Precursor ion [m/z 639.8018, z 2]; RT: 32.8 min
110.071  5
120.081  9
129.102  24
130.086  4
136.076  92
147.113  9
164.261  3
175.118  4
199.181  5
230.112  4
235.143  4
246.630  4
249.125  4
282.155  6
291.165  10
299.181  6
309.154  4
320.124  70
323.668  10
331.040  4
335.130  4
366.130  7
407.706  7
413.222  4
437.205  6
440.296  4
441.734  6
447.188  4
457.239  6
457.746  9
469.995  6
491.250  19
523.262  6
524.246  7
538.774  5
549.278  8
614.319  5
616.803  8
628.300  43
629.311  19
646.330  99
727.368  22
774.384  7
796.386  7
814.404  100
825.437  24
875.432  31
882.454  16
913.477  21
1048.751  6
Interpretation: SN[Deamidated]YVSVHAESGK
Posterior probability: 99%
Modified residues: deamidation on N2
Elemental formula: C54H83N15O21
Intensity explained: 48%
Backbone bonds with an ion: 8 of 11
Source protein: Protocadherin alpha-1 (PCDHA1, Q9Y5I3)
Location: 505-516
Taxon: Homo sapiens
Measured neutral mass: 1277.589 Da
Order not fixed by the main ion series: S1-N2, A8-E9, S10-G11
Matched peaks: y1 (147.11) | y3 (291.17) | y5 (491.25) | y6 (628.30) | y7 (727.37) | y8 (814.40) | y8^2 (407.71) | y9 (913.48) | y9^2 (457.24) | y10^2 (538.77) | b3 (366.13) | y1-H2O (129.10) | y1-NH3 (130.09) | y8-H2O (796.39) | b4-H2O (447.19) | imm H (110.07) | imm Y (136.08)

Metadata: The biological material was derived from Homo sapiens. Frag. method: HCD.